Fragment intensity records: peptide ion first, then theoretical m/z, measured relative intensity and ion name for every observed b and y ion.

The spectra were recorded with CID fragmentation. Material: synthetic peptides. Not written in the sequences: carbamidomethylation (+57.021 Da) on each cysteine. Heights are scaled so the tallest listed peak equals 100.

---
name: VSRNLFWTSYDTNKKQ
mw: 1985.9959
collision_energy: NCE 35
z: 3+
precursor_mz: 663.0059
data:
  187.108: 1  # b2
  202.137: 1  # y3 2+
  229.130: 1  # b4 2+
  259.158: 1  # y4 2+
  275.171: 3  # y2
  309.682: 6  # y5 2+
  343.209: 2  # b3
  359.206: 1  # b6 2+
  367.196: 3  # y6 2+
  403.266: 4  # y3
  448.727: 8  # y7 2+
  452.245: 7  # b7 2+
  457.252: 2  # b4
  492.243: 11  # y8 2+
  502.769: 4  # b8 2+
  517.309: 5  # y4
  542.767: 7  # y9 2+
  546.285: 6  # b9 2+
  570.336: 7  # b5
  618.357: 18  # y5
  627.817: 12  # b10 2+
  635.807: 16  # y10 2+
  685.330: 2  # b11 2+
  709.341: 3  # y11 2+
  717.404: 21  # b6
  733.384: 20  # y6
  735.854: 2  # b12 2+
  822.904: 4  # y13 2+
  856.923: 11  # b14 2+
  896.447: 14  # y7
  903.484: 21  # b7
  920.971: 100  # b15 2+
  944.471: 4  # y15 2+
  983.479: 18  # y8
  1004.531: 7  # b8
  1084.527: 9  # y9
  1091.563: 7  # b9
  1254.627: 2  # b10
  1270.606: 2  # y10
  1369.654: 4  # b11
  1470.701: 1  # b12
  1584.744: 1  # b13
  1712.839: 1  # b14

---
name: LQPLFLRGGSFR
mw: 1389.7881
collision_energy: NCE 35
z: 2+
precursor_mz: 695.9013
data:
  242.150: 8  # b2
  322.187: 4  # y2
  339.203: 1  # b3
  340.185: 1  # y6 2+
  396.727: 1  # y7 2+
  409.219: 2  # y3
  452.287: 2  # b4
  463.285: 1  # b8 2+
  466.241: 3  # y4
  470.262: 4  # y8 2+
  523.262: 25  # y5
  526.804: 1  # y9 2+
  535.311: 1  # b10 2+
  575.330: 100  # y10 2+
  599.355: 3  # b5
  639.359: 10  # y11 2+
  679.363: 7  # y6
  712.439: 2  # b6
  792.448: 3  # y7
  868.540: 10  # b7
  925.562: 1  # b8
  939.516: 4  # y8
  982.583: 2  # b9
  1052.600: 2  # y9
  1069.615: 3  # b10
  1149.653: 19  # y10
  1216.684: 20  # b11

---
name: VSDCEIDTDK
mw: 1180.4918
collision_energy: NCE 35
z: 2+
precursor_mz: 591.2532
data:
  187.108: 12  # b2
  262.140: 7  # y2
  296.153: 1  # y5 2+
  302.135: 6  # b3
  363.187: 30  # y3
  440.689: 5  # y7 2+
  462.165: 7  # b4
  478.214: 49  # y4
  498.203: 31  # y8 2+
  541.719: 30  # y9 2+
  591.208: 1  # b5
  591.298: 1  # y5
  704.292: 22  # b6
  720.341: 28  # y6
  819.319: 15  # b7
  880.372: 36  # y7
  920.367: 4  # b8
  995.399: 100  # y8
  1035.394: 9  # b9
  1082.431: 49  # y9

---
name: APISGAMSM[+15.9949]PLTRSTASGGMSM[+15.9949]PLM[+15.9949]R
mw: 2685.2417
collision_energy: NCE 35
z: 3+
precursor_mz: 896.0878
data:
  282.181: 7  # b3
  322.154: 1  # y2
  340.167: 2  # y5 2+
  369.213: 4  # b4
  426.235: 8  # b5
  435.238: 2  # y3
  449.203: 1  # y7 2+
  477.714: 2  # y8 2+
  497.272: 9  # b6
  506.225: 2  # y9 2+
  532.291: 20  # y4
  549.741: 4  # y10 2+
  585.259: 12  # y11 2+
  628.312: 11  # b7
  665.336: 3  # b13 2+
  679.299: 12  # y13 2+
  679.327: 12  # y5
  715.344: 8  # b8
  757.350: 19  # y14 2+
  759.376: 10  # b15 2+
  766.359: 23  # y6
  838.411: 23  # b17 2+
  862.380: 25  # b9
  864.416: 100  # y16 2+
  866.921: 32  # b18 2+
  912.942: 28  # y17 2+
  954.421: 16  # y8
  959.432: 15  # b10
  986.460: 24  # y18 2+
  1004.468: 12  # b21 2+
  1011.442: 16  # y9
  1029.976: 30  # y19 2+
  1072.517: 11  # b11
  1077.986: 28  # b22 2+
  1095.496: 48  # y20 2+
  1098.474: 16  # y10
  1126.513: 10  # b23 2+
  1131.014: 30  # y21 2+
  1159.525: 48  # y22 2+
  1169.511: 8  # y11
  1173.564: 8  # b12
  1203.041: 99  # y23 2+
  1256.572: 7  # b25 2+
  1259.583: 26  # y24 2+
  1270.559: 8  # y12
  1329.665: 1  # b13
  1357.591: 1  # y13
  1416.697: 2  # b14
  1513.692: 2  # y14
  1517.745: 1  # b15
  1588.782: 2  # b16
  1732.836: 1  # b18
  1789.857: 1  # b19
  1824.876: 1  # y17
  1971.912: 1  # y18

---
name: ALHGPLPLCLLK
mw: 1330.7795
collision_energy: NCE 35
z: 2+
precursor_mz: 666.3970
data:
  260.197: 1  # y2
  295.176: 1  # b6 2+
  322.187: 11  # b3
  372.228: 1  # y6 2+
  373.281: 1  # y3
  379.209: 9  # b4
  428.770: 1  # y7 2+
  476.262: 1  # b5
  477.296: 1  # y8 2+
  480.260: 1  # b9 2+
  505.807: 1  # y9 2+
  533.312: 2  # y4
  536.802: 3  # b10 2+
  574.336: 100  # y10 2+
  589.346: 5  # b6
  593.344: 2  # b11 2+
  630.878: 4  # y11 2+
  646.396: 1  # y5
  686.398: 1  # b7
  743.448: 8  # y6
  799.482: 1  # b8
  856.532: 1  # y7
  953.585: 28  # y8
  959.513: 1  # b9
  1010.607: 40  # y9
  1072.597: 3  # b10
  1147.666: 1  # y10
  1185.681: 4  # b11

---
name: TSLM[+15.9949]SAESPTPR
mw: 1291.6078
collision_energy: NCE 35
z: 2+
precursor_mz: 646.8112
data:
  189.087: 1  # b2
  272.172: 17  # y2
  302.171: 4  # b3
  373.219: 5  # y3
  379.196: 1  # y7 2+
  422.712: 1  # y8 2+
  449.206: 20  # b4
  470.272: 62  # y4
  496.229: 15  # y9 2+
  536.238: 6  # b5
  552.771: 80  # y10 2+
  557.304: 100  # y5
  596.287: 6  # y11 2+
  607.276: 21  # b6
  686.347: 68  # y6
  736.318: 27  # b7
  757.384: 31  # y7
  823.350: 16  # b8
  844.416: 74  # y8
  920.403: 2  # b9
  991.451: 34  # y9
  1021.451: 13  # b10
  1104.535: 4  # y10
  1118.503: 1  # b11
  1191.567: 1  # y11